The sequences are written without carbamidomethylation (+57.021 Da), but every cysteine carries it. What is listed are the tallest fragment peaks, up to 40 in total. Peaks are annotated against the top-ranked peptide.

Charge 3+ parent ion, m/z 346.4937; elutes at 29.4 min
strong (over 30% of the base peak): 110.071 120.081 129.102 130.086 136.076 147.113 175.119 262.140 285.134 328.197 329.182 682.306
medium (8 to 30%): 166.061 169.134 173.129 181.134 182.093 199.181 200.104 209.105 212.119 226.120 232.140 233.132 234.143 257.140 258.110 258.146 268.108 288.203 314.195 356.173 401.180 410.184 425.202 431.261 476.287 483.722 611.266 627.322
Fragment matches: imm. H 110.071 | imm. F 120.081 | y1-H2O+ 129.102 | y1-NH3+ 130.086 | imm. Y 136.076 | y1+ 147.113 | HA internal 209.105 | FH-CO internal 257.140 | AGE internal 258.110 | y2+ 262.140 | FH internal 285.134 | b3+ 356.173 | y7-H2O++ 401.180 | y7++ 410.184 | y3+ 425.202 | y8++ 483.722 | y5+ 611.266 | y6+ 682.306
Possible identities:
1. AFHAGEYDK | very strong, 99%
Modified residues: none
Explained intensity: 67%
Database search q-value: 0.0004
Organism: Bombyx mori
Measured neutral mass: 1036.459 Da
Residues the ladder does not order: G5-E6

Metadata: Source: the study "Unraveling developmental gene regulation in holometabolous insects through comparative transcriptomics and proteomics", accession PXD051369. Source organism: Bombyx mori. The enzyme used for digestion was trypsin. The instrument was Orbitrap Exploris 480, and the fragmentation method was HCD.